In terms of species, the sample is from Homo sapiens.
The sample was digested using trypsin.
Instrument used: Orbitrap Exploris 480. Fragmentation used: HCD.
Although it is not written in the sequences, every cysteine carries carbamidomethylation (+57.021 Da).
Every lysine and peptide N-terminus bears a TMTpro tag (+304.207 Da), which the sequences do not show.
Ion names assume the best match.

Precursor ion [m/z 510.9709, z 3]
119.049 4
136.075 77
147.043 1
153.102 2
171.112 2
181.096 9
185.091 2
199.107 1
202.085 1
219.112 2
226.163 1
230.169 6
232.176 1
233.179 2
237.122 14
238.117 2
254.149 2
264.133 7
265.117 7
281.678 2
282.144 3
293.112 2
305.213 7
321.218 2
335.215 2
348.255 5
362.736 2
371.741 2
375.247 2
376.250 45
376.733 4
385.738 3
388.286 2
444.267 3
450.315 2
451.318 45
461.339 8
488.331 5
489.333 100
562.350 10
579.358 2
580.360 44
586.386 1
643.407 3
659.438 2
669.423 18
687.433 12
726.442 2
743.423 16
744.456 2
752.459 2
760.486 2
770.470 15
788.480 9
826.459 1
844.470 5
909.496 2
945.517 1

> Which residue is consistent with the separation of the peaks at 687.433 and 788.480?
Here the gap is 101.047, a match for threonine (T) with its residue mass of 101.048.

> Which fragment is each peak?
136.075: Y immonium | 171.112: int PT-CO | 181.096: int PT-H2O | 199.107: int PT | 226.163: y1++ | 237.122: int TY-CO | 265.117: int TY | 281.678: y2-H2O++ | 293.112: int YE | 305.213: intact tag | 348.255: a1+ | 376.250: b1+ | 451.318: y1+ | 461.339: a2+ | 489.333: b2+ | 562.350: y2-H2O+ | 580.360: y2+ | 586.386: b3+ | 659.438: a4+ | 669.423: b4-H2O+ | 687.433: b4+ | 743.423: y3+ | 760.486: a5+ | 770.470: b5-H2O+ | 788.480: b5+ | 826.459: y4-H2O+ | 844.470: y4+ | 945.517: y5+

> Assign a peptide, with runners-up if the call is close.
{"ALPTTYEK": "firm"}

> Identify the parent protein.
Complement component C9 (C9, P02748), residues 325 to 332.

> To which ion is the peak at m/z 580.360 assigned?
What appears at m/z 580.360 is y2+, namely the last 2 residues (EK), charge 1+.

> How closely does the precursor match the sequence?
With a calculated m/z of 510.9723, the error comes to -2.7 ppm.

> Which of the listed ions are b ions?
b1, b2, b3, b4 and b5.